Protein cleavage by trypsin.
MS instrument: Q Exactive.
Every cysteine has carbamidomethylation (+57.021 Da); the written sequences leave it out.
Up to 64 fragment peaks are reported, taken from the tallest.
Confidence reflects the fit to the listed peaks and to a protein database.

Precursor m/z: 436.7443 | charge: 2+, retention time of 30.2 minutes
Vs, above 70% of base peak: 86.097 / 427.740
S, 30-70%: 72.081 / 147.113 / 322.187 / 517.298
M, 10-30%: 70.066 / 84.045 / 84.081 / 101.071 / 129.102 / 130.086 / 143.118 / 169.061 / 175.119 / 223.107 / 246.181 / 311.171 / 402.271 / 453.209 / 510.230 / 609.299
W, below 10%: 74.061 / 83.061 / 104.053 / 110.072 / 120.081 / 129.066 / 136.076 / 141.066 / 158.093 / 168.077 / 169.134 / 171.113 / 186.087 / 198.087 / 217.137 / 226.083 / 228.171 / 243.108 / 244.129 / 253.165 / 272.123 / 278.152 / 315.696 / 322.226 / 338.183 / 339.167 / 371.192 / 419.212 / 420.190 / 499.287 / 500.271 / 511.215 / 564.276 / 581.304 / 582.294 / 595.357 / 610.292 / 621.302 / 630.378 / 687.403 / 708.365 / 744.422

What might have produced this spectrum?
QGGLDGVVK
Confidence: very high

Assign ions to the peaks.
86.097 (immonium L/I) | 427.740 (p-H2O^2) | 517.298 (y5) | 147.113 (y1) | 72.081 (immonium V) | 246.181 (y2) | 130.086 (y1-NH3) | 129.102 (y1-H2O) | 143.118 (int GL-CO) | 402.271 (y4) | 84.045 (immonium Q-NH3) | 101.071 (a1) | 609.299 (b7-H2O) | 84.081 (immonium K-NH3) | 169.061 (b2-NH3) | 453.209 (b5-H2O) | 510.230 (b6-H2O) | 272.123 (int DGV) | 687.403 (y7) | 744.422 (y8) | 315.696 (y6^2) | 511.215 (b6-NH3) | 168.077 (b2-H2O) | 158.093 (a2) | 171.113 (int GL) | 708.365 (b8-H2O) | 630.378 (y6) | 371.192 (int DGVV) | 339.167 (b4-NH3) | 186.087 (b2) | 228.171 (y2-H2O) | 338.183 (b4-H2O) | 243.108 (b3) | 226.083 (b3-NH3) | 500.271 (y5-NH3) | 499.287 (y5-H2O)

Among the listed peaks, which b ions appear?
b2 and b3.